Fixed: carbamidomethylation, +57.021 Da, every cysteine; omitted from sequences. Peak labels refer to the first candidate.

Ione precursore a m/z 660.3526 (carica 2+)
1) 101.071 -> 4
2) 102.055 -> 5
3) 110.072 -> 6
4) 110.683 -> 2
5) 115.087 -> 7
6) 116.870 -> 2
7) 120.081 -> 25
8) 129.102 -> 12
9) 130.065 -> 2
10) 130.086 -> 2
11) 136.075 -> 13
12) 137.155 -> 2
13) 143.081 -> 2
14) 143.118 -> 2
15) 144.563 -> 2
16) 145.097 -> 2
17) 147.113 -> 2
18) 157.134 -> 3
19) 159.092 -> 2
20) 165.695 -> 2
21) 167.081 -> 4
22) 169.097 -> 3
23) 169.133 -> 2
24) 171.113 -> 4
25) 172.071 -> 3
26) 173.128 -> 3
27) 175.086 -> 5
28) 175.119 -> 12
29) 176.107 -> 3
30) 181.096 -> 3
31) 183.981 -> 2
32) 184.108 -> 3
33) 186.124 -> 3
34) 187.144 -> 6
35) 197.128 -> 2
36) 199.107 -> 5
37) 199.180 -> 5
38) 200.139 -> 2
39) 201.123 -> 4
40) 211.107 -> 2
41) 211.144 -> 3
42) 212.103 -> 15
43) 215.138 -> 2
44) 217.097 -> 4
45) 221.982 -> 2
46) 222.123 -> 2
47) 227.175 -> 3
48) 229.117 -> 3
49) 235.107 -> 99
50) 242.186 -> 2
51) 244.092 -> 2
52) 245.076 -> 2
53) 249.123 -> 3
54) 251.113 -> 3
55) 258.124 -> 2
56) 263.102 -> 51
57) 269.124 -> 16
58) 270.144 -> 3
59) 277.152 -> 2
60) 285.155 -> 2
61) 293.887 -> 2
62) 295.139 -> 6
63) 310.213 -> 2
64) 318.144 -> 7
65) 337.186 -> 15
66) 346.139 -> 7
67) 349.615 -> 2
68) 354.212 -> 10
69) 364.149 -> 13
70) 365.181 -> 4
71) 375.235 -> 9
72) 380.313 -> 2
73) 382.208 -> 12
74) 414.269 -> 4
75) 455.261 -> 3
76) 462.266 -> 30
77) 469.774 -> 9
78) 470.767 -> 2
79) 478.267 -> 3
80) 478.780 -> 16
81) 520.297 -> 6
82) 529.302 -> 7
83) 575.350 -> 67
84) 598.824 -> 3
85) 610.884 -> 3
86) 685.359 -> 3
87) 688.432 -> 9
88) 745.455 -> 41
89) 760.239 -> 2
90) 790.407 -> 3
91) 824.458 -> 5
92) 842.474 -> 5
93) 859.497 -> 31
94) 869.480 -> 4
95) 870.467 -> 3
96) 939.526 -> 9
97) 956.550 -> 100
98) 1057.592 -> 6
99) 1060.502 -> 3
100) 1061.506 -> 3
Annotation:
- Imm-F, 120.081
- GI-CO internal, 143.118
- GI internal, 171.113
- NG internal, 172.071
- IS-CO internal, 173.128
- y1, 175.119
- TP-H2O internal, 181.096
- PN-CO internal, 184.108
- TP internal, 199.107
- II-CO internal, 199.180
- IS internal, 201.123
- PN internal, 212.103
- II internal, 227.175
- a2, 235.107
- FT internal, 249.123
- b2, 263.102
- PNG internal, 269.124
- NGI internal, 285.155
- b3-H2O, 346.139
- b3, 364.149
- y3, 375.235
- PNGI internal, 382.208
- y4, 462.266
- y9-H2O 2+, 469.774
- y9 2+, 478.780
- y10-H2O 2+, 520.297
- y10 2+, 529.302
- y5, 575.350
- y6, 688.432
- y7, 745.455
- y8-NH3, 842.474
- y8, 859.497
- y9-NH3, 939.526
- y9, 956.550
- y10, 1057.592
Sequence: DFTPNGIISSIR (confidence 99%)
Modified residues: none; Elemental formula: C58H94N16O19; Monoisotopic mass: 1318.6881 Da; Matched intensity: 73%; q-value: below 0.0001; Protein match: ATP synthase membrane subunit f (atp5mf, A0A8C4EBE8)

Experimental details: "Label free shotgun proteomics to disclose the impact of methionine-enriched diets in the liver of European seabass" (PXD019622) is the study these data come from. This one is from Dicentrarchus labrax. Sample conditions: material: liver; time: 85 days of feeding. Enzyme: trypsin. Data acquired on Q Exactive.